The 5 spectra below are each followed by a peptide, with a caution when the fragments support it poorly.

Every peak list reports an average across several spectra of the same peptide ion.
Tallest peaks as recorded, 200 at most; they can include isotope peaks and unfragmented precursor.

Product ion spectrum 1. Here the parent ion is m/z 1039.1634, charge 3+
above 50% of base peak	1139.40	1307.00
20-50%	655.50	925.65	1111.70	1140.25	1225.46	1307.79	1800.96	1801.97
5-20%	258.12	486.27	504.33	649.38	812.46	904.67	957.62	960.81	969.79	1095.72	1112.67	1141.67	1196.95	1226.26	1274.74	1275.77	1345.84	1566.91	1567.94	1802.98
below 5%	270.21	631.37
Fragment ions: 1139.40 [y20(2+)], 1307.00 [y23(2+)], 1225.46 [y22(2+)], 925.65 [y9], 1800.96 [y16], 1111.70 [y10], 1801.97 [y16+i], 655.50 [y6], 969.79 [y17(2+)], 812.46 [b15-H2O(2+)], 960.81 [y17-H2O(2+)], 1112.67 [y10+i], 1274.74 [y11], 258.12 [b3-H2O], 1196.95 [y21(2+)], 1275.77 [y11+i], 1345.84 [y12], 649.38 [b6-H2O], 486.27 [b5-H2O], 504.33 [b5], 904.67 [y24(3+)]
Proposed peptide: STSEVYGDPLEHPQTEAYWGNVNPIGVR
Estimated confidence: 0.90
Modifications: none
Bond coverage: 12 of 27
Order taken from the database: S1-E4, P9-E11, P13-E16, G20-V22, N23-R28

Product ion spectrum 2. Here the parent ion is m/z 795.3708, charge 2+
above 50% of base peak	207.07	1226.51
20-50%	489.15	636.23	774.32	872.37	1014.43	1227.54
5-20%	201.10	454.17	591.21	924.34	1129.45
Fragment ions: 207.07 [a2], 1226.51 [y11], 1227.54 [y11+i], 636.23 [y5], 872.37 [y7], 1014.43 [y9], 489.15 [y4], 1129.45 [y10]
Proposed peptide: SFEPDAAVHFGEQR
Estimated confidence: 0.90
Modifications: none
Bond coverage: 6 of 13
Order taken from the database: S1-E3, V8-H9, G11-R14

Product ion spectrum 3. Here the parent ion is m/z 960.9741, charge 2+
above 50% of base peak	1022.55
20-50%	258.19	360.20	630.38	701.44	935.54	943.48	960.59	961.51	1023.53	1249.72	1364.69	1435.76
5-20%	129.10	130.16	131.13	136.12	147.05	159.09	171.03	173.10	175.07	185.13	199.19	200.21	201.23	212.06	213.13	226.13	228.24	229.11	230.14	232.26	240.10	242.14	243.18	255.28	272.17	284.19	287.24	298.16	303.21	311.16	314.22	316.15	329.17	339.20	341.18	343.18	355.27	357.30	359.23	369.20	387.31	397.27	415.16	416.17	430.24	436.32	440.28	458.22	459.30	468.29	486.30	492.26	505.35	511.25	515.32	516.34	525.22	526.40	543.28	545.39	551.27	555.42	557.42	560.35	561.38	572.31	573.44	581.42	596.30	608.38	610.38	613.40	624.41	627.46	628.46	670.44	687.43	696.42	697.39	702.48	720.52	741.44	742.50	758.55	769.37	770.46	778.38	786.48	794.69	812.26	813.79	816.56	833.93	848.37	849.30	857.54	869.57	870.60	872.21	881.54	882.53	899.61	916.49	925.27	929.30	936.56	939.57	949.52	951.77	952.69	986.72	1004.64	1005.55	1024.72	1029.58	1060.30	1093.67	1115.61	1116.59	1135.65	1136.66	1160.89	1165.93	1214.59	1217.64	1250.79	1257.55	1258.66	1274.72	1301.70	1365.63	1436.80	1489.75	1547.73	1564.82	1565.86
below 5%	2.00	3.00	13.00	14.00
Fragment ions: 1022.55 [y11], 258.19 [b3], 360.20 [y4], 935.54 [y10], 1023.53 [y11+i], 701.44 [y8], 1435.76 [y15], 1364.69 [y14], 630.38 [y7], 1249.72 [y13], 516.34 [y6], 159.09 [b2], 1135.65 [y12], 1564.82 [y16], 899.61 [b9], 175.07 [y1], 848.37 [y9], 458.22 [a5], 1250.79 [y13+i], 1136.66 [y12+i], 232.26 [y2], 468.29 [b5-H2O], 1436.80 [y15+i], 1565.86 [y16+i], 786.48 [b8], 486.30 [b5], 1365.63 [y14+i], 357.30 [b4], 329.17 [a4], 769.37 [b8-NH3], 459.30 [y5], 849.30 [y9+i], 1004.64 [y11-H2O], 881.54 [b9-H2O], 702.48 [y8+i], 1547.73 [y16-NH3], 343.18 [y4-NH3], 936.56 [y10+i], 339.20 [b4-H2O], 613.40 [y7-NH3], 1274.72 [b13-NH3], 557.42 [b6], 240.10 [b3-H2O], 303.21 [y3]
Proposed peptide: SAVVEADNISSFANGVGAGR
Estimated confidence: 0.99
Modifications: none
Bond coverage: 18 of 19
Order taken from the database: S1-A2

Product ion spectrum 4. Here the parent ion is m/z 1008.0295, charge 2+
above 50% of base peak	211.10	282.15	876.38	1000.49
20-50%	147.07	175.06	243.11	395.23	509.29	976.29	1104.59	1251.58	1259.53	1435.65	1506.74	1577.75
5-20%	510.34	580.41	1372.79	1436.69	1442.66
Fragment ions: 211.10 [b2-NH3], 876.38 [y7], 1251.58 [y10], 509.29 [b5], 147.07 [y1], 1435.65 [y12], 1104.59 [y9], 1577.75 [y14], 1506.74 [y13], 580.41 [b6], 1436.69 [y12+i], 510.34 [b5+i]
Proposed peptide: VKPLAALAM(+15.99)IDEGELDWK
Estimated confidence: 0.90
Modifications: oxidation on M9
Bond coverage: 7 of 17
Order taken from the database: V1-L4, L7-A8, I10-D11, E12-W17

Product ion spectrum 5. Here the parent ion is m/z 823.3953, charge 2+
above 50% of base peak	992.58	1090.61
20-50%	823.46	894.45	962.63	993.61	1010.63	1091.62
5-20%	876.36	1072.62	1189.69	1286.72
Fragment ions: 992.58 [y10-H3PO4], 1090.61 [y10], 894.45 [y8], 1072.62 [y10-H2O], 1189.69 [y11], 1286.72 [y12], 876.36 [y8-H2O]
Proposed peptide: TEEPVPVATVSS(+79.97)PPR
Estimated confidence: 0.65
Runners-up: TEEPVPVATVS(+79.97)SPPR (0.15); TEEPVPVAT(+79.97)VSSPPR (0.05)

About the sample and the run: The sample was obtained from Zea mays. Note that fragmentation was by HCD. Fragment m/z values are accurate only to about 0.5.